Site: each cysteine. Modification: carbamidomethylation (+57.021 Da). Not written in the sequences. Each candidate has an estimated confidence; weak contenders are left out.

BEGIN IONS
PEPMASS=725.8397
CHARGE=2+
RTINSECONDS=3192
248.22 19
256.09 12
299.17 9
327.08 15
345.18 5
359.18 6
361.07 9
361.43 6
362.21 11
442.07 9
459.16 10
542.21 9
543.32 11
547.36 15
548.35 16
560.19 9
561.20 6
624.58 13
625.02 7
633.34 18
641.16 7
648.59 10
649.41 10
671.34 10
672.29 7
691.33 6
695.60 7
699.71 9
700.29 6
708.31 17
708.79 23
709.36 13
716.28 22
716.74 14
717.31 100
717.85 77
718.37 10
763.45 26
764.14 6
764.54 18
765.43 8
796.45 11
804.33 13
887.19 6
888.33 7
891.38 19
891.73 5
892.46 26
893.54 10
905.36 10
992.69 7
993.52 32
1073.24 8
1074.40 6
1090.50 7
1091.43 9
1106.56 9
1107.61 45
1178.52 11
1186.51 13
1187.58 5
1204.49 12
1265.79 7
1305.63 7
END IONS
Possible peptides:
1) ADSANTQDTWITK [99%]
Calculated monoisotopic mass: 1449.6736 Da; Explained intensity: 37%; From protein: Calmodulin (AB1Y20_001329, A0AB34KD48); Position in protein: 1432-1444; Organism: Prymnesium parvum; Precursor neutral mass: 1449.665 Da; Order taken from the database: A1-A4, T12-K13
Interpreted peaks: y2 at 248.22 | b3-H2O at 256.09 | b4-H2O at 327.08 | b4 at 345.18 | y3 at 361.07 | b5-NH3 at 442.07 | b5 at 459.16 | b6-H2O at 542.21 | b6-NH3 at 543.32 | y4 at 547.36 | b6 at 560.19 | y5 at 648.59 | b7-NH3 at 671.34 | p-H2O++ at 717.31 | y6 at 763.45 | b9-NH3 at 887.19 | y7 at 891.38 | y8 at 992.69 | b10 at 1090.50 | y9 at 1106.56 | b11-NH3 at 1186.51 | b11-NH3 M+1 at 1187.58

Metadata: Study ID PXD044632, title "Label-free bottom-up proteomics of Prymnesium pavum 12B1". Sample species: Prymnesium parvum. Conditions of this sample: strain: 12B1; material: lyophilized cell pellet; extract: tryptic peptides (urea/SDS lysate). Proteolysis was carried out with trypsin. Which instrument and fragmentation? Orbitrap Fusion and CID. Fragment masses are of low resolution, good to about 0.5 m/z.